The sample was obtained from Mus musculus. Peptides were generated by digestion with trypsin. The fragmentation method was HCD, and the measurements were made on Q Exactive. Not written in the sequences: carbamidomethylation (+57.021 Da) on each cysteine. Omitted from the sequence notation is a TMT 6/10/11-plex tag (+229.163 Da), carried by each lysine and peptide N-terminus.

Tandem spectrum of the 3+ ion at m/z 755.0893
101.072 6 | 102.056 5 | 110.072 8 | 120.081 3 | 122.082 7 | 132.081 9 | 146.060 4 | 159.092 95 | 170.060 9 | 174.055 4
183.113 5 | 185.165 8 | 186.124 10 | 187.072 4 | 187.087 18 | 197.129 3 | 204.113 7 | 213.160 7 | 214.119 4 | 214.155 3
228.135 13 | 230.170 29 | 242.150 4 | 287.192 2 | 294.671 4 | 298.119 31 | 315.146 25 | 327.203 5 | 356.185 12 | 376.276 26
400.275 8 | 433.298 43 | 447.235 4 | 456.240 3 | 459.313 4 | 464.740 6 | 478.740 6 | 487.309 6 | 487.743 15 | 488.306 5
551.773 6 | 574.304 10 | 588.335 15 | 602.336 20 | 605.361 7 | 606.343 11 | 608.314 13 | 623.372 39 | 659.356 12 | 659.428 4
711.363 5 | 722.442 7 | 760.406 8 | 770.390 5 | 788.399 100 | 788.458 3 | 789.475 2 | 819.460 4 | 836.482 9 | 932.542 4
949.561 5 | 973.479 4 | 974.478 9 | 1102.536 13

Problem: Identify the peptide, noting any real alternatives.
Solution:
* GLSDGEWQLVLNVW(kyn)GK - 90%

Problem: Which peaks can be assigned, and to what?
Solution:
| m/z | ion |
|---|---|
| 788.399 | b6 |
| 159.092 | W immonium |
| 433.298 | y2 |
| 623.372 | y3 |
| 230.170 | whole tag |
| 376.276 | y1 |
| 315.146 | WQ internal |
| 602.336 | b4 |
| 1102.536 | b8 |
| 228.135 | LN internal |
| 659.356 | b5 |
| 606.343 | y3-NH3 |
| 186.124 | NV-CO internal |
| 974.478 | b7 |
| 836.482 | y5 |
| 760.406 | a6 |
| 185.165 | LV-CO internal |
| 400.275 | b2 |
| 722.442 | y4 |
| 213.160 | LV internal |
| 605.361 | y3-H2O |
| 487.309 | b3 |
| 101.072 | Q immonium |
| 327.203 | VLN internal |
| 770.390 | b6-H2O |
| 949.561 | y6 |
| 102.056 | E immonium |
| 819.460 | y5-NH3 |
| 459.313 | a3 |
| 242.150 | QL internal |
| 187.072 | GE internal |
| 214.119 | NV internal |
| 932.542 | y6-NH3 |
| 214.155 | QL-CO internal |
| 287.192 | b1 |